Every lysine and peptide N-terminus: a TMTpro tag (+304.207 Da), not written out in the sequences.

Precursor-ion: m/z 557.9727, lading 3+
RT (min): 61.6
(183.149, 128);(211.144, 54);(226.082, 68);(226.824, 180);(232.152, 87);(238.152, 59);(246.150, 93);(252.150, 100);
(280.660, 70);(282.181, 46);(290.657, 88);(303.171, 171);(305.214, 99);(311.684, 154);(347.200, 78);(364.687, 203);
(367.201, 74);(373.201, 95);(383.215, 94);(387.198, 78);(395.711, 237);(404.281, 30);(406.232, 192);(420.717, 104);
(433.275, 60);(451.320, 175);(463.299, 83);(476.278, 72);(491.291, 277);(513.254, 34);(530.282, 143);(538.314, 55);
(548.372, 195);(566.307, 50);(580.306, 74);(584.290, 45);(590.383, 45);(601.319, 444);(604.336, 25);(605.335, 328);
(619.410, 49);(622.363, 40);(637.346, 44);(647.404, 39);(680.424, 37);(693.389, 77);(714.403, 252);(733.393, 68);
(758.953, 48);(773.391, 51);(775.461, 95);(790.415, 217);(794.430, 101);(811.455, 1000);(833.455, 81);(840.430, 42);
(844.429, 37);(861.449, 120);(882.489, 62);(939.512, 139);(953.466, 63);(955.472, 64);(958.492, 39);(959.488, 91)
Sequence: WNQGAPLAFHAR
Probability correct: 0.99
Modifications: only the fixed ones
Formula: C71[13C]7H115N21[15N]2O18
Bond coverage: 9 of 11
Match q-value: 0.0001
Source protein: Heme biosynthesis (Bd3357, Q6MI22)
Protein positions: 14-25
Taxon: Bdellovibrio bacteriovorus
Neutral mass: 1670.896 Da
Order not fixed by the main ion series: H10-R12
Peaks accounted for:
(183.149, 128) "int. PL-CO";(211.144, 54) "int. PL";(226.082, 68) "unknown";(226.824, 180) "unknown";(232.152, 87) "unknown";(238.152, 59) "unknown";(246.150, 93) "unknown";(252.150, 100) "unknown";
(280.660, 70) "unknown";(282.181, 46) "int. APL";(290.657, 88) "unknown";(303.171, 171) "unknown";(305.214, 99) "whole tag";(311.684, 154) "unknown";(347.200, 78) "unknown";(364.687, 203) "unknown";
(367.201, 74) "unknown";(373.201, 95) "unknown";(383.215, 94) "y3+";(387.198, 78) "unknown";(395.711, 237) "unknown";(404.281, 30) "unknown";(406.232, 192) "y7++";(420.717, 104) "unknown";
(433.275, 60) "unknown";(451.320, 175) "unknown";(463.299, 83) "a1+";(476.278, 72) "unknown";(491.291, 277) "b1+";(513.254, 34) "y4-NH3+";(530.282, 143) "y4+";(538.314, 55) "unknown";
(548.372, 195) "unknown";(566.307, 50) "int. PLAFH";(580.306, 74) "unknown";(584.290, 45) "y5-NH3+";(590.383, 45) "unknown";(601.319, 444) "y5+";(604.336, 25) "unknown";(605.335, 328) "b2+";
(619.410, 49) "unknown";(622.363, 40) "unknown";(637.346, 44) "int. PLAFHA";(647.404, 39) "unknown";(680.424, 37) "unknown";(693.389, 77) "unknown";(714.403, 252) "y6+";(733.393, 68) "b3+";
(758.953, 48) "unknown";(773.391, 51) "b4-NH3+";(775.461, 95) "unknown";(790.415, 217) "b4+";(794.430, 101) "y7-NH3+";(811.455, 1000) "y7+";(833.455, 81) "a5+";(840.430, 42) "unknown";
(844.429, 37) "b5-NH3+";(861.449, 120) "b5+";(882.489, 62) "y8+";(939.512, 139) "y9+";(953.466, 63) "unknown";(955.472, 64) "unknown";(958.492, 39) "unknown";(959.488, 91) "unknown"

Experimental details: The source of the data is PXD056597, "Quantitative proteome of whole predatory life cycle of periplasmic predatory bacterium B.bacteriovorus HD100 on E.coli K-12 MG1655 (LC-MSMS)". Material from Bdellovibrio bacteriovorus HD100 was analysed. Sample conditions: strain: HD100 and K-12 MG1655; material: cell pellet; genotype: wild type; medium: Ca/HEPES buffer. The enzyme used for digestion was trypsin. The measurements were made on Orbitrap Fusion Lumos.